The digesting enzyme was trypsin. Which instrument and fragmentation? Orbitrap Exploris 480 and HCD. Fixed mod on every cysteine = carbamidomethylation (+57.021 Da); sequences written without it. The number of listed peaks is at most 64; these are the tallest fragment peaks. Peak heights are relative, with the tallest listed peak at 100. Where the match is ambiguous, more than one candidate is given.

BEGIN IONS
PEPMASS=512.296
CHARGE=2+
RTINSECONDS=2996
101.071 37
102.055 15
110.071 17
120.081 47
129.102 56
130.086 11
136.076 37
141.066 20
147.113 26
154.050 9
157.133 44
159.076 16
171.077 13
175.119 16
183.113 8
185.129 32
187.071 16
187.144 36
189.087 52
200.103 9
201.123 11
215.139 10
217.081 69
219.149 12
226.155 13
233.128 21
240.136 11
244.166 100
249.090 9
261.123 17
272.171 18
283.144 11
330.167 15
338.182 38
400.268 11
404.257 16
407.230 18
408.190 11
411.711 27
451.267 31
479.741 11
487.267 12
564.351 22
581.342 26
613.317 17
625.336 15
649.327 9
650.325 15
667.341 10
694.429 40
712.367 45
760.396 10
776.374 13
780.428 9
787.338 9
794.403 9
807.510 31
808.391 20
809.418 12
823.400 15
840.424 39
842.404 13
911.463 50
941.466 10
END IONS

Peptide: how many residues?
Number of residues: 9.

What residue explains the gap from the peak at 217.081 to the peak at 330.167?
The peaks are 113.086 apart, matching leucine or isoleucine (L/I) with residue mass 113.084.

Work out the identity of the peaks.
* 102.055 = imm E
* 110.071 = imm H
* 129.102 = y1-H2O
* 130.086 = y1-NH3
* 147.113 = y1
* 189.087 = a2
* 217.081 = b2
* 226.155 = y2-H2O
* 244.166 = y2
* 330.167 = b3
* 338.182 = internal LSH
* 404.257 = y7++
* 451.267 = internal ILSH
* 581.342 = y5
* 649.327 = b6-H2O
* 667.341 = b6
* 694.429 = y6
* 780.428 = b7
* 807.510 = y7

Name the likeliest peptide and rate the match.
SEILSHIPK [near certain]

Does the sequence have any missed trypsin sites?
None present.

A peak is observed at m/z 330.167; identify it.
Assignment for m/z 330.167: b3, i.e. the first 3 residues (SEI), charge 1+.